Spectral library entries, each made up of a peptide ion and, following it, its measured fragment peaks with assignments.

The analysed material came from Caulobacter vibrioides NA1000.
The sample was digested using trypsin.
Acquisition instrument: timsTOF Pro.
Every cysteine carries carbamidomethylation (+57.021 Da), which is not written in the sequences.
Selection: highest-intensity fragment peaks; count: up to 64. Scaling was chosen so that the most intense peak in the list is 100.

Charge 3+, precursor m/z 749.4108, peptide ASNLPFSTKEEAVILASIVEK
(228.13 6)
(255.11 15) (b3-H2O)
(273.11 8)
(273.12 7) (b3)
(313.22 8)
(332.19 7)
(356.19 8)
(358.21 9) (a4)
(365.14 12)
(386.20 21) (b4)
(450.23 12)
(456.18 6)
(471.23 6)
(473.20 5)
(478.23 6)
(483.26 8) (b5)
(504.28 8)
(532.27 6)
(572.78 8)
(575.34 16) (y5)
(577.30 6)
(590.29 6)
(619.30 36)
(624.31 6)
(629.31 10) (b12-H2O++)
(638.31 7) (b12++)
(638.82 10) (b12++ iso1)
(646.38 49) (y6)
(657.32 6)
(673.35 11)
(687.85 10) (b13++)
(689.36 15)
(717.37 6)
(732.39 30)
(734.39 5)
(735.40 6)
(759.46 42) (y7)
(784.38 8)
(803.42 68)
(808.96 7) (y15++)
(872.55 7) (y8)
(873.54 13)
(902.49 10)
(903.47 7)
(903.50 13)
(927.49 6) (b18-H2O++)
(934.02 6)
(955.55 7)
(962.85 5)
(963.51 6)
(971.62 12) (y9)
(989.49 11)
(1016.57 7)
(1162.55 9)
(1162.57 6)
(1233.61 9)
(1275.63 5) (b12)
(1365.74 7)
(1644.86 18)
(1644.87 18)
(1815.85 64)
(1861.03 100) (y17)
(1914.91 16)
(2088.16 17) (y19)
ID confidence: 0.99